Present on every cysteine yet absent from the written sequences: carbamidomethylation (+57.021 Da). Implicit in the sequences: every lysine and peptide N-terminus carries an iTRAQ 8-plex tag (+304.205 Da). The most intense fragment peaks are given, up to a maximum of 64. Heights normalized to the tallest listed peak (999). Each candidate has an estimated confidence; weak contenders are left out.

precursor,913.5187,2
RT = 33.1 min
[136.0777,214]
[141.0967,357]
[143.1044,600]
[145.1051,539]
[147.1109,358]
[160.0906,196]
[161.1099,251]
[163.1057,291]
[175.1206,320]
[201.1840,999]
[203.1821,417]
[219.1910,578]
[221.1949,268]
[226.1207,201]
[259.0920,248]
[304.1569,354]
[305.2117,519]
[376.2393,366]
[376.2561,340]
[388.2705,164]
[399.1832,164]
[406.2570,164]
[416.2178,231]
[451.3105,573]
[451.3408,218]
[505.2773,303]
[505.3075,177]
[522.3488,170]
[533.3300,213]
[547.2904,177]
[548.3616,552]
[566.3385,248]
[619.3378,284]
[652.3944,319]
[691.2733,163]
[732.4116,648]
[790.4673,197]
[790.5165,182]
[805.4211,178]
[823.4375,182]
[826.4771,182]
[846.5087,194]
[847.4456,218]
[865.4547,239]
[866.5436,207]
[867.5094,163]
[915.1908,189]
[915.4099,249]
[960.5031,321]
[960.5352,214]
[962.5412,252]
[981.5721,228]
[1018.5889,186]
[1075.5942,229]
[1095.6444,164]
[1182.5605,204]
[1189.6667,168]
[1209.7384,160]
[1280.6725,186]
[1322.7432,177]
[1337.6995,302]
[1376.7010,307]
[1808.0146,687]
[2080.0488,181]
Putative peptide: AENLLDTLSNK (very likely)
Formula: C65[13C]14H136N20[15N]2O26 | Calculated mass: 1825.0407 Da | Precursor error: -9.7 ppm | Share of listed intensity explained: 16% | Bonds covered: 6 of 10 | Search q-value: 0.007 | Neutral mass: 1825.023 Da | Residues whose order the peaks leave open: E2-N3, L5-D6, T7-L8, S9-N10
Fragment annotation:
[136.0777,214] ?
[141.0967,357] ?
[143.1044,600] ?
[145.1051,539] ?
[147.1109,358] ?
[160.0906,196] ?
[161.1099,251] ?
[163.1057,291] ?
[175.1206,320] ?
[201.1840,999] ?
[203.1821,417] ?
[219.1910,578] ?
[221.1949,268] ?
[226.1207,201] ?
[259.0920,248] ?
[304.1569,354] ?
[305.2117,519] cleaved tag
[376.2393,366] ?
[376.2561,340] b(1)+
[388.2705,164] ?
[399.1832,164] ?
[406.2570,164] ?
[416.2178,231] ?
[451.3105,573] y(1)+
[451.3408,218] ?
[505.2773,303] ?
[505.3075,177] ?
[522.3488,170] ?
[533.3300,213] ?
[547.2904,177] ?
[548.3616,552] ?
[566.3385,248] ?
[619.3378,284] b(3)+
[652.3944,319] y(3)+
[691.2733,163] ?
[732.4116,648] b(4)+
[790.4673,197] ?
[790.5165,182] ?
[805.4211,178] ?
[823.4375,182] ?
[826.4771,182] ?
[846.5087,194] ?
[847.4456,218] ?
[865.4547,239] ?
[866.5436,207] ?
[867.5094,163] ?
[915.1908,189] ?
[915.4099,249] ?
[960.5031,321] ?
[960.5352,214] b(6)+
[962.5412,252] ?
[981.5721,228] ?
[1018.5889,186] ?
[1075.5942,229] ?
[1095.6444,164] ?
[1182.5605,204] ?
[1189.6667,168] ?
[1209.7384,160] ?
[1280.6725,186] ?
[1322.7432,177] ?
[1337.6995,302] ?
[1376.7010,307] ?
[1808.0146,687] ?
[2080.0488,181] ?

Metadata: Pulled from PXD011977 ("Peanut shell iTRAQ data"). Derived from Arachis hypogaea. Digestion enzyme: trypsin. Run on TripleTOF 5600.